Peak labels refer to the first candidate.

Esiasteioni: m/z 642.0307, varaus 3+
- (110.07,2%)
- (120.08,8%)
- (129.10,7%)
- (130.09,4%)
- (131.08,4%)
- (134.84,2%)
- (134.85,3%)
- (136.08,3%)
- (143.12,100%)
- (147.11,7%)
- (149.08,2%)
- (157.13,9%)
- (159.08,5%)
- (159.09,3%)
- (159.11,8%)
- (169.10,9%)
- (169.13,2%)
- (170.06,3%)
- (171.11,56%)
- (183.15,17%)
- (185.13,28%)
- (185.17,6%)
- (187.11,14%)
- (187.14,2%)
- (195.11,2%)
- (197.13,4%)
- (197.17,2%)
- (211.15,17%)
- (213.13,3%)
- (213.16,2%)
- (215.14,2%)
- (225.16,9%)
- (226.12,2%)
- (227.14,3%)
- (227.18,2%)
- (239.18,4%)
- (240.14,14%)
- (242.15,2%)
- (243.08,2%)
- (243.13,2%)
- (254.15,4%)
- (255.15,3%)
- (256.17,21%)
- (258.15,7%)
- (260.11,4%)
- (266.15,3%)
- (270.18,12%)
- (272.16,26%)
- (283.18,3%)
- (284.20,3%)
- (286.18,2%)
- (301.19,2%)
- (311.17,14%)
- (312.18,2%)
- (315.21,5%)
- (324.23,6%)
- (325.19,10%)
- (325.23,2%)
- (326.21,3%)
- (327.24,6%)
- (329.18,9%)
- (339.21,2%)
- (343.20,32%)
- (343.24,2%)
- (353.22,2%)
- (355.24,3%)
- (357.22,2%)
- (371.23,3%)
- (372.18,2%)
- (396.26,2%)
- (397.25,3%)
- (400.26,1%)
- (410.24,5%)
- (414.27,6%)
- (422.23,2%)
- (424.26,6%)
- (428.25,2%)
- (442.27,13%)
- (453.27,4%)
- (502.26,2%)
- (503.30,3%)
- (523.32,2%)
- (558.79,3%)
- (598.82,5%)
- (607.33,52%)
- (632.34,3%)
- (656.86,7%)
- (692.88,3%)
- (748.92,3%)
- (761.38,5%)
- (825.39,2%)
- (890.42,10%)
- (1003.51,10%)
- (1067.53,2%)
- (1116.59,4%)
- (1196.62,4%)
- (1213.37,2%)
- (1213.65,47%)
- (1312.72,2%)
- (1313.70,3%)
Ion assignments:
m/z 129.10: y1-18
m/z 130.09: y1-17
m/z 131.08: internal SA-28
m/z 143.12: a2
m/z 147.11: y1
m/z 157.13: internal AL-28
m/z 159.08: internal SA
m/z 159.11: internal VS-28
m/z 169.10: internal VS-18
m/z 169.13: internal VP-28
m/z 171.11: b2
m/z 183.15: internal PL-28
m/z 185.13: internal AL
m/z 185.17: internal IV-28
m/z 187.11: internal VS
m/z 197.13: internal VP
m/z 211.15: internal PL
m/z 213.16: internal IV
m/z 215.14: internal LE-28
m/z 227.18: internal LL
m/z 240.14: internal VSA-18
m/z 243.13: internal LE
m/z 254.15: internal SAL-18
m/z 256.17: internal ALA
m/z 258.15: internal VSA
m/z 270.18: b3
m/z 272.16: internal SAL
m/z 284.20: internal LAV
m/z 324.23: internal PLL
m/z 339.21: b4-18
m/z 343.20: internal SALA
m/z 355.24: internal ALAV
m/z 357.22: b4
m/z 371.23: internal IVSA
m/z 372.18: internal LEE
m/z 400.26: a5
m/z 410.24: b5-18
m/z 428.25: b5
m/z 453.27: internal PLLE
m/z 502.26: y8^2+
m/z 503.30: y4
m/z 523.32: b6-18
m/z 558.79: y9^2+
m/z 598.82: y10-17^2+
m/z 607.33: y10^2+
m/z 632.34: y5
m/z 656.86: y11^2+
m/z 748.92: y13^2+
m/z 761.38: y6
m/z 890.42: y7
m/z 1003.51: y8
m/z 1116.59: y9
m/z 1196.62: y10-17
m/z 1213.65: y10
m/z 1312.72: y11
Assignment: GIVSALAVPLLEEENNKK 0.99
Intensity explained: 78% | Backbone bonds with an ion: 13 of 17 | Order taken from the database: G1-I2, L6-A7, N15-K17

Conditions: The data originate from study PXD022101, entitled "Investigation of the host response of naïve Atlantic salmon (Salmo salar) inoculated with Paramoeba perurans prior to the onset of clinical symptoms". Organism(s): Salmo salar. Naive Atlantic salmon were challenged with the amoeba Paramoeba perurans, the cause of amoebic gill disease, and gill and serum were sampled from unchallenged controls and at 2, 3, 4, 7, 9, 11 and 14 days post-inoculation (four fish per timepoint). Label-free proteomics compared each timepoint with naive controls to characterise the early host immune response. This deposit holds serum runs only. Sample details: material: blood serum. Protein digestion was performed with trypsin. Instrument: Q Exactive; fragmentation: HCD.